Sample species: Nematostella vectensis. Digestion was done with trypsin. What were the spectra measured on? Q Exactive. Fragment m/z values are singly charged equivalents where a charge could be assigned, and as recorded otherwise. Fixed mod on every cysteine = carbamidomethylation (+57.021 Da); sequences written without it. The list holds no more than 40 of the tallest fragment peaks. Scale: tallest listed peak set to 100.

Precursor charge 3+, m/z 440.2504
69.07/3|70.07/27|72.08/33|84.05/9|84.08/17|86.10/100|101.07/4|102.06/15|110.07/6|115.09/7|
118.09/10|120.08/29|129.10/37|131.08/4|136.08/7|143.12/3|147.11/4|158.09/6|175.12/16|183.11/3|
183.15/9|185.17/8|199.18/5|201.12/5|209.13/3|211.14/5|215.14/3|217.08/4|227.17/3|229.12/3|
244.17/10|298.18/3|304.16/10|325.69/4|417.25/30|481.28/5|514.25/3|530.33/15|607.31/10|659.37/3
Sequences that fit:
1. FKPLSSEILER (high)
Modified residues: none
Elemental formula: C60H99N15O18
Calculated monoisotopic mass: 1317.7293 Da
Precursor mass error: +0.1 ppm
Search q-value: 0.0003
From protein: Replication factor C subunit 4 (NEMVEDRAFT_v1g166761, A7S5R5)
Position in protein: 192-202
Stretches of unproven order: F1-S6
Ion assignments: y1+ at 175.12; y2+ at 304.16; y3+ at 417.25; y3++ at 209.13; y4+ at 530.33; y5+ at 659.37; y1-NH3+ at 158.09; internal-LS-H2O at 183.11; internal-PL-CO at 183.15; internal-IL-CO at 199.18; internal-LS at 201.12; internal-PL at 211.14; internal-SE at 217.08; internal-IL at 227.17; internal-PLS at 298.18; internal-PLSSE at 514.25; immonium P at 70.07; immonium E-H2O at 84.05; immonium K-NH3 at 84.08; immonium L/I at 86.10; immonium E at 102.06; immonium F at 120.08